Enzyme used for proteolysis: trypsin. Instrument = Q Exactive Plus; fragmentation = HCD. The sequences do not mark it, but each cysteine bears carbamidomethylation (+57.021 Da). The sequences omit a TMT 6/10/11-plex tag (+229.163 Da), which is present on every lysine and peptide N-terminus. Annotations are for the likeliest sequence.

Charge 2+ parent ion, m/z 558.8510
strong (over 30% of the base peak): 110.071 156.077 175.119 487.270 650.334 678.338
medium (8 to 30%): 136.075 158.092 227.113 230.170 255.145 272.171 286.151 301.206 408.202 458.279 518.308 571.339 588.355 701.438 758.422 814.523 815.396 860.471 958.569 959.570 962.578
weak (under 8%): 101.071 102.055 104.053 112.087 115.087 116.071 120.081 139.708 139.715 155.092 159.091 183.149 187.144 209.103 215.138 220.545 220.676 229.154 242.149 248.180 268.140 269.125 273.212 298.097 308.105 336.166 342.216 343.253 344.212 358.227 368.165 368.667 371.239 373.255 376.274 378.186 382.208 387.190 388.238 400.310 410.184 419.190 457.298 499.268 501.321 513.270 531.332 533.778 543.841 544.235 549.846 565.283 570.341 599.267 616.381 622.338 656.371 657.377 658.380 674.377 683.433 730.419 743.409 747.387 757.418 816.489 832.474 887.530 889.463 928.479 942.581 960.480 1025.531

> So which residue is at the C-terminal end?
It is arginine (R).

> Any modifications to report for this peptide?
None to report.

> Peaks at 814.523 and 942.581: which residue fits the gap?
The difference is 128.058, which corresponds to glutamine (Q), residue mass 128.059.

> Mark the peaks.
101.071 Q immonium, 112.087 R-17 immonium, 158.092 y1-17, 175.119 y1, 230.170 tag ion, 273.212 a1, 286.151 y2-17, 301.206 b1, 388.238 b2, 501.321 b3, 549.846 precursor-18^2, 570.341 b4-18, 588.355 b4, 616.381 y5, 683.433 b5-18, 701.438 b5, 814.523 b6, 816.489 y7, 942.581 b7

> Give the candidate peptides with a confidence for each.
ASISLLQR
P(correct): 0.99

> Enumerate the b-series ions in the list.
b1, b2, b3, b4, b5, b6 and b7.

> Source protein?
DNA translocase FtsK (E8L03_03770, A0ABX6NES4), residues 839 to 846 (other genes whose proteins hold it: 1).

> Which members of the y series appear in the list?
y1, y5 and y7.

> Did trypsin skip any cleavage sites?
None were missed.